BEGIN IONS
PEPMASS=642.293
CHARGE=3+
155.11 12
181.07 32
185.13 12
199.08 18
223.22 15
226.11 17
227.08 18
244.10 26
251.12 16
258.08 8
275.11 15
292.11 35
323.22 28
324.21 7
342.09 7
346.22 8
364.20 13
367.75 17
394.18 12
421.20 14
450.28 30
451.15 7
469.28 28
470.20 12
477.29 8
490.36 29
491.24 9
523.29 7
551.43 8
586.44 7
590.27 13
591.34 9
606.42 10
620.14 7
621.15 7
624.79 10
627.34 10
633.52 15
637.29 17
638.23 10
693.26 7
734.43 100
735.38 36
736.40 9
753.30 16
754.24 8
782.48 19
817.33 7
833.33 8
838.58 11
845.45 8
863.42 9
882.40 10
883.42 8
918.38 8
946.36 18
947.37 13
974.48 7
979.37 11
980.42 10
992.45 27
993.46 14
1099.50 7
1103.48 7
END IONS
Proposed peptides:
1. LPEHPEGGEPEDDEAPAK(+8.01)	99%
Theoretical neutral mass: 1923.8578 Da
Backbone bonds with an ion: 10 of 17
Protein's organism: Homo sapiens
Residues whose order the peaks leave open: L1-H4, P5-G8
Ions assigned:
y1: 155.11
y2: 226.11
y3: 323.22
y4: 394.18
y5: 523.29
y7: 753.30
y8: 882.40
y9: 979.37
y9++: 490.36
b4: 477.29
b8: 817.33
b9: 946.36
y6-H2O: 620.14
y6-NH3: 621.15
y7 isotope: 754.24
b9 isotope: 947.37

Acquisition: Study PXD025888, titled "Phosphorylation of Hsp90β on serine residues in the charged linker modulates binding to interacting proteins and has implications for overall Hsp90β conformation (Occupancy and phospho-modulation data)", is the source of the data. Organism of origin: Homo sapiens. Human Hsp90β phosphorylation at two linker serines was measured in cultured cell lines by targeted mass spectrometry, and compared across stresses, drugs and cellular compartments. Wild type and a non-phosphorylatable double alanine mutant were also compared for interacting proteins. Spectra were acquired on Orbitrap Fusion. MS2 resolution: low (0.5 m/z tolerance).